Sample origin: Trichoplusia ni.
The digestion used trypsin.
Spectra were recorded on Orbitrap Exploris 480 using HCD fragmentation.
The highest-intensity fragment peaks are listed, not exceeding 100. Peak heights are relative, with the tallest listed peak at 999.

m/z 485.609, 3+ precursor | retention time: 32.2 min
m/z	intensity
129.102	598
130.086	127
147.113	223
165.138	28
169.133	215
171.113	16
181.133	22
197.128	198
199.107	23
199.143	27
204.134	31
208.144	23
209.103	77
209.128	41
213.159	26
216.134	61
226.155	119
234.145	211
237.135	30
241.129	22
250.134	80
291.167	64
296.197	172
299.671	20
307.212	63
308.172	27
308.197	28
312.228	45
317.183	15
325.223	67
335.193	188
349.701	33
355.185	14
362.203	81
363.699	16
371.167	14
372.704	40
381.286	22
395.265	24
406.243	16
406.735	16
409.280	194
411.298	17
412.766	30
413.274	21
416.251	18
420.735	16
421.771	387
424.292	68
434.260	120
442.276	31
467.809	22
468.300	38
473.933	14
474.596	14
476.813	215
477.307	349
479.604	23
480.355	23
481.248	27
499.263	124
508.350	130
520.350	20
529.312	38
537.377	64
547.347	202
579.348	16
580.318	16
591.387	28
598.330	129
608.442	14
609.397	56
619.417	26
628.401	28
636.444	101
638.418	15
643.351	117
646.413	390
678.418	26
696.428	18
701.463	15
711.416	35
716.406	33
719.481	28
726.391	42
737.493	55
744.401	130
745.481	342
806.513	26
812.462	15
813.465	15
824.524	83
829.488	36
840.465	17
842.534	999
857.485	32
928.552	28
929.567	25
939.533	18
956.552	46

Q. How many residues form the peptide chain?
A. Residues: 14.

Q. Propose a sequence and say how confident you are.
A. TRLASNTLVHASGK, 99%

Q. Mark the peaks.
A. 147.113 (y_1 +K); 204.134 (y_2 +G); 291.167 (y_3 +S); 362.203 (y_4 +A); 499.263 (y_5 +H); 250.134 (y_5 2+); 598.330 (y_6 +V); 299.671 (y_6 2+); 711.416 (y_7 +L); 812.462 (y_8 +T); 406.735 (y_8 2+); 442.276 (b_4); 529.312 (b_5 +S); 643.351 (b_6 +N); 744.401 (b_7 +T); 372.704 (b_7 2+); 857.485 (b_8 +L); 956.552 (b_9 +V); 129.102 (y_1-H2O); 130.086 (y_1-NH3); 481.248 (y_5-H2O); 580.318 (y_6-H2O); 241.129 (b_2-NH3); 726.391 (b_7-H2O); 363.699 (b_7-H2O 2+); 840.465 (b_8-NH3); 420.735 (b_8-NH3 2+); 939.533 (b_9-NH3); 716.406 (a_7); 829.488 (a_8); 928.552 (a_9); 479.604 (precursor-H2O 3+); 813.465 (y_8 isotope)

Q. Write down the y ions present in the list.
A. y1, y2, y3, y4, y5, y6, y7 and y8.